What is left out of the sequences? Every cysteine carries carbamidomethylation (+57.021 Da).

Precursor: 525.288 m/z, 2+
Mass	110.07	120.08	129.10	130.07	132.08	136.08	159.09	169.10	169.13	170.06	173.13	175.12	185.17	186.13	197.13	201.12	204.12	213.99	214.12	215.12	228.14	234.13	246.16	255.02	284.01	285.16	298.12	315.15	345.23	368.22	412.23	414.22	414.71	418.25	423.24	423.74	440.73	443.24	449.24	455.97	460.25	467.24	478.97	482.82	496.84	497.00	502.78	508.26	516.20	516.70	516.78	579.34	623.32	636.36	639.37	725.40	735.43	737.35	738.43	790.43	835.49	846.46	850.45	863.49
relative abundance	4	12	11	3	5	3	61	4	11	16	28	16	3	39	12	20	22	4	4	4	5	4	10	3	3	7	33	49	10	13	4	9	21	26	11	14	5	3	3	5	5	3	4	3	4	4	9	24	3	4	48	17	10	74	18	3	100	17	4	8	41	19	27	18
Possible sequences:
#1 WQVGPHVAR (99%)
Elemental formula: C48H72N16O11
Explained intensity: 51%
Bond coverage: 7 of 8
Protein: GTPase Era, mitochondrial (ERAL1, O75616)
Residues: 19-27
Organism: Homo sapiens
Measured neutral mass: 1048.561 Da
Residues whose order the peaks leave open: P5-H6
Assignments: 175.12 (y1) | 246.16 (y2) | 345.23 (y3) | 579.34 (y5) | 636.36 (y6) | 735.43 (y7) | 368.22 (y7++) | 863.49 (y8) | 315.15 (b2) | 414.22 (b3) | 846.46 (y8-NH3) | 423.74 (y8-NH3++) | 298.12 (b2-NH3) | 516.78 (p-NH3++) | 228.14 (internal QV) | 285.16 (internal QVG) | 110.07 (immonium H) | 159.09 (immonium W)

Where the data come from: This one is from Homo sapiens. Ion dissociation was performed by HCD.